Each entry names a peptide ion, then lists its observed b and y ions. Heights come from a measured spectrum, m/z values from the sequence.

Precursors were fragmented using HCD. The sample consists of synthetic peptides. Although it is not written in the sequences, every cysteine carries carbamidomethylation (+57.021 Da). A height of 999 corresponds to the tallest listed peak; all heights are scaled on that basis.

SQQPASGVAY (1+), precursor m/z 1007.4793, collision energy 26
216.098 60 b2+
344.156 180 b3+
441.209 40 b4+
496.240 30 y5+
512.246 110 b5+
599.278 110 b6+
656.300 100 b7+
664.330 999 y7+
755.368 420 b8+
792.389 110 y8+
826.405 200 b9+

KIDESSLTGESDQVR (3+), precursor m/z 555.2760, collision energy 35
175.119 250 y1+
242.186 40 b2+
274.187 140 y2+
302.656 20 y5++
357.213 60 b3+
402.246 420 y3+
437.729 50 b8++
446.212 50 y8++
486.256 30 b4+
517.273 320 y4+
573.288 50 b5+
574.278 20 b11++
604.305 999 y5+
660.320 400 b6+
733.348 350 y6+
773.404 310 b7+
790.369 989 y7+
874.452 80 b8+
891.417 430 y8+
931.473 60 b9+
1060.516 20 b10+

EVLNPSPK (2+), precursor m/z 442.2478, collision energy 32
147.113 60 y1+
214.629 20 y4++
229.118 160 b2+
244.166 889 y2+
271.650 10 y5++
331.198 210 y3+
428.250 999 y4+
542.293 549 y5+
655.377 599 y6+
754.446 40 y7+

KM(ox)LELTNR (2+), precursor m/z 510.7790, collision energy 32
175.119 70 y1+
276.138 70 b2+
289.162 30 y2+
390.210 100 y3+
446.731 20 y7++
503.294 240 y4+
632.336 360 y5+
745.420 999 y6+
892.456 390 y7+

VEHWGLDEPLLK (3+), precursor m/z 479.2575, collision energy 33
147.113 589 y1+
187.144 20 y3++
229.118 60 b2+
235.670 320 y4++
260.197 549 y2+
305.143 40 b5++
361.685 10 b6++
366.177 380 b3+
373.281 170 y3+
419.198 130 b7++
470.334 999 y4+
483.719 20 b8++
532.246 20 b9++
535.798 170 y9++
552.257 110 b4+
599.376 140 y5+
604.327 50 y10++
609.278 539 b5+
668.848 40 y11++
714.403 320 y6+
722.362 100 b6+
827.487 30 y7+
837.389 160 b7+
884.509 90 y8+
966.432 60 b8+
1070.588 100 y9+

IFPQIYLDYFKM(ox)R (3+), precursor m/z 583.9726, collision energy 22
261.160 170 b2+
380.694 10 y5++
576.281 20 y8++
632.823 30 y9++
696.853 20 y10++
745.379 999 y11++
818.913 40 y12++

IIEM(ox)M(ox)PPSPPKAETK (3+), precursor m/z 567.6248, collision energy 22
227.175 220 b2+
248.160 60 y2+
356.218 20 b3+
385.724 50 y7++
503.253 10 b4+
526.293 120 y10++
599.810 60 y11++
650.289 30 b5+
673.328 130 y12++
727.357 50 b13++
737.849 999 y13++
770.441 40 y7+
794.391 160 y14++
931.426 10 b8+
1051.578 40 y10+

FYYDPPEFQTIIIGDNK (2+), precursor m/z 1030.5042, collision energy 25
261.156 40 y2+
311.139 240 b2+
433.204 140 y4+
474.202 40 b3+
546.288 90 y5+
589.229 150 b4+
659.372 90 y6+
686.282 30 b5+
687.867 20 y12++
736.393 999 y13++
772.456 20 y7+
793.907 40 y14++
873.504 30 y8+
875.438 20 y15++
912.377 20 b7+
1001.563 30 y9+
1059.446 20 b8+
1148.631 30 y10+
1187.504 20 b9+
1374.726 90 y12+
1401.636 20 b11+
1471.779 250 y13+
1514.720 10 b12+
1586.806 60 y14+
1627.804 10 b13+
1749.869 20 y15+

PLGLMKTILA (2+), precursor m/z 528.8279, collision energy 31
203.139 719 y2+
211.144 999 b2+
268.166 490 b3+
371.220 140 b7++
381.250 370 b4+
417.271 40 y4+
427.762 180 b8++
484.304 250 b9++
512.290 210 b5+
545.366 170 y5+
640.385 240 b6+
676.406 250 y6+
741.433 330 b7+
789.490 70 y7+
846.512 959 y8+
854.517 539 b8+
959.596 340 y9+
967.601 80 b9+

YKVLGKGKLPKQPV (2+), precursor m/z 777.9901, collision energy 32
118.086 60 y1+
215.139 999 y2+
292.166 330 b2+
343.198 70 y3+
391.234 330 b3+
504.318 130 b4+
568.345 190 y5+
606.895 80 b11++
670.924 450 b12++
689.434 100 b6+
696.458 90 y13++
866.546 100 y8+
987.635 260 b9+
1051.662 160 y10+
1164.746 140 y11+
1212.783 80 b11+
1263.815 110 y12+
1340.841 290 b12+

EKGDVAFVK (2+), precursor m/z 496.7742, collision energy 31
147.113 599 y1+
246.181 280 y2+
258.145 50 b2+
315.166 40 b3+
393.250 180 y3+
430.193 30 b4+
432.253 320 y8++
464.287 250 y4+
529.262 10 b5+
563.355 220 y5+
600.299 40 b6+
678.382 100 y6+
735.404 999 y7+
747.367 60 b7+
846.436 30 b8+
863.499 30 y8+

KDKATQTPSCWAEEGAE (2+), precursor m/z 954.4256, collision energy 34
148.060 999 y1+
219.098 380 y2+
244.129 240 b2+
276.119 100 y3+
372.224 180 b3+
405.162 180 y4+
443.261 250 b4+
544.309 290 b5+
559.269 100 b10++
652.309 130 b11++
672.367 400 b6+
687.827 190 b12++
752.348 310 b13++
773.415 989 b7+
816.870 150 b14++
845.380 100 b15++
1117.531 230 b10+
1303.610 200 b11+
1374.647 130 b12+

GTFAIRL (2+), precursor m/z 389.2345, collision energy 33
159.076 110 b2+
288.203 180 y2+
306.145 20 b3+
310.200 40 y5++
323.687 20 b6++
401.287 460 y3+
472.324 999 y4+
619.393 769 y5+
646.367 10 b6+

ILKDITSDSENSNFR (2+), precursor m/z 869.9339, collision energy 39
175.119 390 y1+
227.175 100 b2+
322.187 120 y2+
355.270 30 b3+
436.230 80 y3+
470.297 460 b4+
523.262 110 y4+
583.381 40 b5+
637.305 360 y5+
756.850 50 y13++
766.348 90 y6+
853.380 999 y7+
968.407 240 y8+
1055.439 539 y9+
1156.487 929 y10+
1269.571 440 y11+
1384.598 559 y12+
1512.693 160 y13+